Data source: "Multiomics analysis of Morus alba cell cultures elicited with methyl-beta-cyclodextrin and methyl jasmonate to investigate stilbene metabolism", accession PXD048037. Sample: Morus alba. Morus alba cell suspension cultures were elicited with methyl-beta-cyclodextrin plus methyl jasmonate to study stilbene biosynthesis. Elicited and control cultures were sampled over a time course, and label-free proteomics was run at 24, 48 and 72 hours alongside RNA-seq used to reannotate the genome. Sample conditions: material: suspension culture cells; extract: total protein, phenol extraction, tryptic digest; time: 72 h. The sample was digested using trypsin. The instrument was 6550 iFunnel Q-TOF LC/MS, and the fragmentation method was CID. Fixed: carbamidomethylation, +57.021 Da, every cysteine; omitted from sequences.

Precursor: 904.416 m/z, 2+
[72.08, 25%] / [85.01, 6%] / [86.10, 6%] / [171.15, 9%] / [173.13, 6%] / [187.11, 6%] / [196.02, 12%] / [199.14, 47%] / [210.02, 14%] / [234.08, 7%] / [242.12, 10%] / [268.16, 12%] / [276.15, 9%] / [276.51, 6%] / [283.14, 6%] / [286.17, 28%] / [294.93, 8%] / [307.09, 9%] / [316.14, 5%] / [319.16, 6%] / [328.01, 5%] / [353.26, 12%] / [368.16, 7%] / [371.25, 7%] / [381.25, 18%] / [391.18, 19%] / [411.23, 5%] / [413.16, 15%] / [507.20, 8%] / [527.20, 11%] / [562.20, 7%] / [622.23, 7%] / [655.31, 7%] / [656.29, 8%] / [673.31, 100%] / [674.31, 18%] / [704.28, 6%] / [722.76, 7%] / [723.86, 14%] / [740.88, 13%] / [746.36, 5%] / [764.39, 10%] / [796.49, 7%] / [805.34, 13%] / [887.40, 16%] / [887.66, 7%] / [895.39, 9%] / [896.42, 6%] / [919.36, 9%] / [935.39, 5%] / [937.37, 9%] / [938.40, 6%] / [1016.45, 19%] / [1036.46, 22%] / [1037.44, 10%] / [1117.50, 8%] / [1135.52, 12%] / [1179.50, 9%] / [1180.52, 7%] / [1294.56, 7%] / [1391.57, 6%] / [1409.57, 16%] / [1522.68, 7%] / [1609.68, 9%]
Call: VVSIDDYEDVPANDEK (secure)
PTMs: none
Formula: C77H118N18O32
Intensity explained: 60%
From protein: Cysteine proteinase RD21a (L484_008884, W9RJD1)
Explained peaks:
[72.08, 25%] (imm(V)) / [85.01, 6%] (?) / [86.10, 6%] (imm(L/I)) / [171.15, 9%] (a2) / [173.13, 6%] (?) / [187.11, 6%] (?) / [196.02, 12%] (?) / [199.14, 47%] (b2) / [210.02, 14%] (?) / [234.08, 7%] (?) / [242.12, 10%] (?) / [268.16, 12%] (b3-H2O) / [276.15, 9%] (y2) / [276.51, 6%] (?) / [283.14, 6%] (int(PAN)) / [286.17, 28%] (b3) / [294.93, 8%] (?) / [307.09, 9%] (?) / [316.14, 5%] (?) / [319.16, 6%] (?) / [328.01, 5%] (?) / [353.26, 12%] (?) / [368.16, 7%] (?) / [371.25, 7%] (?) / [381.25, 18%] (b4-H2O) / [391.18, 19%] (y3) / [411.23, 5%] (?) / [413.16, 15%] (?) / [507.20, 8%] (?) / [527.20, 11%] (int(PANDE)) / [562.20, 7%] (?) / [622.23, 7%] (?) / [655.31, 7%] (y6-H2O) / [656.29, 8%] (y6-NH3) / [673.31, 100%] (y6) / [674.31, 18%] (?) / [704.28, 6%] (?) / [722.76, 7%] (?) / [723.86, 14%] (?) / [740.88, 13%] (?) / [746.36, 5%] (?) / [764.39, 10%] (?) / [796.49, 7%] (?) / [805.34, 13%] (y14(2+)) / [887.40, 16%] (y8) / [887.66, 7%] (?) / [895.39, 9%] (precursor-H2O(2+)) / [896.42, 6%] (?) / [919.36, 9%] (?) / [935.39, 5%] (?) / [937.37, 9%] (?) / [938.40, 6%] (?) / [1016.45, 19%] (y9) / [1036.46, 22%] (b9) / [1037.44, 10%] (?) / [1117.50, 8%] (b10-H2O) / [1135.52, 12%] (b10) / [1179.50, 9%] (y10) / [1180.52, 7%] (?) / [1294.56, 7%] (y11) / [1391.57, 6%] (y12-H2O) / [1409.57, 16%] (y12) / [1522.68, 7%] (y13) / [1609.68, 9%] (y14)